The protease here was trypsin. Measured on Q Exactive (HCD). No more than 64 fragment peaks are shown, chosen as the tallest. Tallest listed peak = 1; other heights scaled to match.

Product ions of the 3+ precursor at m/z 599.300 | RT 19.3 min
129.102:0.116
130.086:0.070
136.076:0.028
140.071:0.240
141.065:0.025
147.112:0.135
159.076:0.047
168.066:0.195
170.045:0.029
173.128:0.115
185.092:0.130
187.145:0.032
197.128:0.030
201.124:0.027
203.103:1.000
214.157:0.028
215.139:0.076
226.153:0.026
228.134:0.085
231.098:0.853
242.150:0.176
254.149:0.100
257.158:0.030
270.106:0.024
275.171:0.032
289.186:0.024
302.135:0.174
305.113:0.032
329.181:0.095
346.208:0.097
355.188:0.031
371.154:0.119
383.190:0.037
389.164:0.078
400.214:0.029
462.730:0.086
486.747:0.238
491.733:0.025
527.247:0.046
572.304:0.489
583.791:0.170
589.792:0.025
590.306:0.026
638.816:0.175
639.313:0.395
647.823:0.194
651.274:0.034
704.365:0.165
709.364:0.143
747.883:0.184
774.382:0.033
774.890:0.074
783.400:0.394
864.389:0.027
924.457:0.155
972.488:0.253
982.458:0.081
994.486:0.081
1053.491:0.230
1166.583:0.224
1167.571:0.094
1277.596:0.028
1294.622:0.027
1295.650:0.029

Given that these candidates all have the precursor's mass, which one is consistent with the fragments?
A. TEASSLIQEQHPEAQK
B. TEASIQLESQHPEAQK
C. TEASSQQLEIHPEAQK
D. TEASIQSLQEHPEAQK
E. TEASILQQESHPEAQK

The peptide is TEASIQLESQHPEAQK (B). Matched b and y ions by option: 12 for A, 20 for B, 12 for C, 16 for D and 16 for E.

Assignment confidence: very strong, 99%
Fragment assignments: 147.112 y1; 275.171 y2; 346.208 y3; 572.304 y5; 709.364 y6; 355.188 y6++; 924.457 y8; 462.730 y8++; 1053.491 y9; 527.247 y9++; 1166.583 y10; 583.791 y10++; 1294.622 y11; 647.823 y11++; 704.365 y12++; 747.883 y13++; 783.400 y14++; 231.098 b2; 302.135 b3; 389.164 b4; 129.102 y1-H2O; 130.086 y1-NH3; 329.181 y3-NH3; 1277.596 y11-NH3; 638.816 y11-H2O++; 639.313 y11-NH3++; 774.382 y14-H2O++; 774.890 y14-NH3++; 371.154 b4-H2O; 203.103 a2; 141.065 int(AS-H2O); 159.076 int(AS); 173.128 int(SI-CO); 201.124 int(SI); 214.157 int(IQ-CO); 242.150 int(IQ)